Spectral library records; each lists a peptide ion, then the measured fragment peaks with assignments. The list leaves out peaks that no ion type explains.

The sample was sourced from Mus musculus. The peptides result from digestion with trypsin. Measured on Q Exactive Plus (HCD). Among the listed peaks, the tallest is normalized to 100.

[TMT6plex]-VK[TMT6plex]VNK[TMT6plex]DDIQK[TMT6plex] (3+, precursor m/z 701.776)
<pre>
230.169 -- 100.0 "intact tag"
301.242 -- 7.2 "a1"
329.237 -- 11.6 "b1"
376.274 -- 22.6 "y1"
504.331 -- 7.7 "y2"
602.865 -- 2.8 "y6^2"
617.415 -- 22.3 "y3"
628.934 -- 4.3 "b5^2"
659.889 -- 1.4 "y7^2"
686.445 -- 15.4 "b6^2"
686.495 -- 5.8 "b2"
696.105 -- 4.5 "precursor-17^3"
709.419 -- 2.8 "y8^2"
732.442 -- 10.0 "y4"
743.958 -- 26.7 "b7^2"
744.460 -- 30.8 "b7^2 iso1"
800.500 -- 1.7 "b8^2"
801.007 -- 2.8 "b8^2 iso1"
847.465 -- 3.4 "y5"
864.525 -- 3.8 "b9^2"
899.598 -- 1.5 "b4"
</pre>
Probability correct: 99%

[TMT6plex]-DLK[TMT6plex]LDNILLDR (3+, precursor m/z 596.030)
<pre>
112.087 -- 5.6 "imm R-17"
157.108 -- 1.6 "y1-18"
158.092 -- 10.6 "y1-17"
175.118 -- 100.0 "y1"
199.180 -- 2.0 "int IL-28"
227.175 -- 1.8 "int IL"
228.134 -- 2.0 "int NI"
229.118 -- 4.4 "int LD"
230.169 -- 40.1 "intact tag"
273.119 -- 6.5 "y2-17"
290.145 -- 3.9 "y2"
341.217 -- 2.0 "int NIL"
343.159 -- 1.9 "int LDN"
345.196 -- 22.9 "b1"
386.201 -- 5.4 "y3-17"
403.229 -- 4.2 "y3"
408.272 -- 9.7 "b3^2"
430.285 -- 4.0 "a2"
458.279 -- 5.2 "b2"
464.814 -- 4.0 "b4^2"
516.313 -- 6.4 "y4"
522.327 -- 45.6 "b5^2"
579.348 -- 53.4 "b6^2"
590.027 -- 1.6 "precursor-18^3"
629.400 -- 3.4 "y5"
635.890 -- 25.3 "b7^2"
692.431 -- 10.6 "b8^2"
699.457 -- 1.6 "int LK[TMT6plex]LD"
721.448 -- 18.7 "y10^2"
743.438 -- 25.9 "y6"
806.482 -- 14.5 "b10^2"
858.464 -- 5.1 "y7"
971.544 -- 4.8 "y8"
</pre>
Probability correct: 99%

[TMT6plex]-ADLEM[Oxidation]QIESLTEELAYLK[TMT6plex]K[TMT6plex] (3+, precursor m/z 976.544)
<pre>
101.071 -- 3.1 "imm Q"
102.055 -- 2.5 "imm E"
136.075 -- 2.3 "imm Y"
230.169 -- 38.5 "intact tag"
273.211 -- 5.0 "a1"
284.160 -- 3.0 "int SLT-18"
301.206 -- 7.7 "b1"
302.170 -- 2.4 "int SLT"
360.139 -- 4.9 "int TEE"
367.269 -- 3.9 "y2^2"
376.274 -- 21.4 "y1"
416.233 -- 33.9 "b2"
423.811 -- 3.4 "y3^2"
473.223 -- 1.9 "int LTEE"
501.322 -- 2.4 "a3"
505.342 -- 12.5 "y4^2"
529.317 -- 11.6 "b3"
540.861 -- 8.1 "y5^2"
597.403 -- 7.2 "y6^2"
630.363 -- 5.8 "a4"
658.359 -- 25.5 "b4"
661.923 -- 5.0 "y7^2"
726.445 -- 2.7 "y8^2"
726.946 -- 2.9 "y8^2 iso1"
733.531 -- 15.9 "y2"
741.395 -- 6.2 "b5-64"
776.968 -- 4.4 "y9^2"
805.393 -- 5.9 "b5"
846.614 -- 12.2 "y3"
869.453 -- 14.2 "b6-64"
877.025 -- 4.8 "y11^2"
933.451 -- 11.8 "b6"
941.542 -- 2.4 "y12^2"
942.049 -- 3.1 "y12^2 iso1"
955.210 -- 41.3 "precursor-64^3"
955.544 -- 100.0 "precursor-64^3 iso1"
970.872 -- 4.9 "precursor-17^3"
982.537 -- 6.7 "b7-64"
1009.677 -- 17.7 "y4"
1046.535 -- 5.6 "b7"
1080.714 -- 17.3 "y5"
1111.579 -- 6.3 "b8-64"
1175.578 -- 3.9 "b8"
1193.797 -- 6.7 "y6"
1198.614 -- 2.8 "b9-64"
1262.605 -- 2.4 "b9"
1311.702 -- 2.2 "b10-64"
1322.844 -- 3.8 "y7"
1451.884 -- 4.0 "y8"
1552.933 -- 4.4 "y9"
1553.933 -- 5.2 "y9 iso1"
</pre>
Probability correct: 99%